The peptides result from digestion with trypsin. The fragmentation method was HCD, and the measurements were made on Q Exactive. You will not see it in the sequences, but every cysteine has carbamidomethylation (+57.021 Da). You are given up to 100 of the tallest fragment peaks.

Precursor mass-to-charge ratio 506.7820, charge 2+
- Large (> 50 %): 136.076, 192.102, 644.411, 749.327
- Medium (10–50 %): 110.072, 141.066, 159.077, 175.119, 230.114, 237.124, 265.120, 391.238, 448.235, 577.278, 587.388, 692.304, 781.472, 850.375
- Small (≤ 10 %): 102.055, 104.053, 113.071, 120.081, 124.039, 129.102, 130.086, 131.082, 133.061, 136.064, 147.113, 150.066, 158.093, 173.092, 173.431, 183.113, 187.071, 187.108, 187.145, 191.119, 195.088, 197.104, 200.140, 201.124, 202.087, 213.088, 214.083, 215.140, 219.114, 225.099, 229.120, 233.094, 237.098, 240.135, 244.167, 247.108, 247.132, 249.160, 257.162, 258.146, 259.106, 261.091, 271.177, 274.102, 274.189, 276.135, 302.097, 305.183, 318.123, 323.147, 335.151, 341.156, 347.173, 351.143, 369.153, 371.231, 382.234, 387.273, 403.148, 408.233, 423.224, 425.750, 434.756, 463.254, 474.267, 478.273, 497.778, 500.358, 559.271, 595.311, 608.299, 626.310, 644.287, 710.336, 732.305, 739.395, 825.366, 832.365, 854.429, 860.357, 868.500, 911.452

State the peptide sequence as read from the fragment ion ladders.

The 2+ precursor ion, m/z 506.7820, has neutral mass 1011.549 Da.

y ladder, starting at 19.018 for water plus a proton, read from the C-terminus:
y1 175.119: +156.101 = R
y2 274.189: +99.070 = V
y3 387.273: +113.084 = L/I
y4 500.358: +113.085 = L/I
y5 587.388: +87.030 = S
y6 644.411: +57.023 = G
y7 781.472: +137.061 = H
y8 868.500: +87.028 = S
From the end of the y ladder to the whole peptide (MH+): 144.06 = a mass that would fit G + S

These steps get as far as (144.06 Da)SHGSLLVR, leaving the gaps open. Read L as L or I.

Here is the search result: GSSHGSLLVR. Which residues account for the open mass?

144.06: GS, 144.053 by calculation
The peptide's calculated mass is 1011.546 Da.

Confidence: 0.99
Interpreted peaks: 175.119 [y1]; 274.189 [y2]; 387.273 [y3]; 500.358 [y4]; 587.388 [y5]; 644.411 [y6]; 781.472 [y7]; 391.238 [y7 2+]; 868.500 [y8]; 434.756 [y8 2+]; 478.273 [y9 2+]; 369.153 [b4]; 158.093 [y1-NH3]; 257.162 [y2-NH3]; 382.234 [y7-H2O 2+]; 425.750 [y8-H2O 2+]; 214.083 [b3-H2O]; 351.143 [b4-H2O]; 341.156 [a4]; 497.778 [parent-H2O 2+]; 240.135 [GSL-H2O internal]; 258.146 [GSL internal]; 371.231 [GSLL internal]; 110.072 [imm. H]
Likely co-fragmented peptide: TGDIYSAGTK, charge 2, m/z 506.75; its peaks: 147.113 [y1]; 159.077 [b2]; 305.183 [y3]; 463.254 [y5]; 854.429 [y8]; 911.452 [y9]